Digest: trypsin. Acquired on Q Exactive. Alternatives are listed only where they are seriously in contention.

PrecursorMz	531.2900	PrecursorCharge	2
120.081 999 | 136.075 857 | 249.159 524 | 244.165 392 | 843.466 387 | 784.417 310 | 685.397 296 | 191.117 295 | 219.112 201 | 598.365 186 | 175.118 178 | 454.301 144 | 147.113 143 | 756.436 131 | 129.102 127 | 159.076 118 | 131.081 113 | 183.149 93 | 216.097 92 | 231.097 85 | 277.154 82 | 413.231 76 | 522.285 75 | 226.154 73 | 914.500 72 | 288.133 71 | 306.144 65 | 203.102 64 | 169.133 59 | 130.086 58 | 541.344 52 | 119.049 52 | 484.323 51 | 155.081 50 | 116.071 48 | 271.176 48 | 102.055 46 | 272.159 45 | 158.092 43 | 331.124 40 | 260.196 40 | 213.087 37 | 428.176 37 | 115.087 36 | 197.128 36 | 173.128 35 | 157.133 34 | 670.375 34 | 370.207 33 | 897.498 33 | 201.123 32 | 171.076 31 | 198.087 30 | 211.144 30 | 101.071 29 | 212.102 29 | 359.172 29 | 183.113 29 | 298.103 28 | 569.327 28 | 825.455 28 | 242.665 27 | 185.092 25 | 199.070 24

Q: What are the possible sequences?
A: FASASGGPVIR [0.99]

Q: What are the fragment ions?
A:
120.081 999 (imm F) | 136.075 857 (?) | 249.159 524 (?) | 244.165 392 (?) | 843.466 387 (y9) | 784.417 310 (?) | 685.397 296 (y7) | 191.117 295 (a2) | 219.112 201 (b2) | 598.365 186 (y6) | 175.118 178 (y1) | 454.301 144 (?) | 147.113 143 (?) | 756.436 131 (y8) | 129.102 127 (?) | 159.076 118 (internal-AS) | 131.081 113 (internal-AS-28) | 183.149 93 (?) | 216.097 92 (internal-ASG) | 231.097 85 (?) | 277.154 82 (?) | 413.231 76 (y9-18^2) | 522.285 75 (prec-18^2) | 226.154 73 (?) | 914.500 72 (y10) | 288.133 71 (b3-18) | 306.144 65 (b3) | 203.102 64 (?) | 169.133 59 (internal-PV-28) | 130.086 58 (?) | 541.344 52 (y5) | 119.049 52 (?) | 484.323 51 (y4) | 155.081 50 (internal-GP) | 116.071 48 (?) | 271.176 48 (y5^2) | 102.055 46 (?) | 272.159 45 (?) | 158.092 43 (y1-17) | 331.124 40 (?) | 260.196 40 (?) | 213.087 37 (?) | 428.176 37 (?) | 115.087 36 (?) | 197.128 36 (internal-PV) | 173.128 35 (?) | 157.133 34 (?) | 670.375 34 (?) | 370.207 33 (y8-17^2) | 897.498 33 (?) | 201.123 32 (?) | 171.076 31 (?) | 198.087 30 (internal-ASG-18) | 211.144 30 (?) | 101.071 29 (?) | 212.102 29 (internal-GGP) | 359.172 29 (b4-18) | 183.113 29 (?) | 298.103 28 (?) | 569.327 28 (?) | 825.455 28 (y9-18) | 242.665 27 (?) | 185.092 25 (?) | 199.070 24 (?)

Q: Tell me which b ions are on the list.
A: b2 and b3.

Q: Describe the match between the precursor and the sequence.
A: The m/z should be 531.2905 in theory, so the error is -1.0 ppm.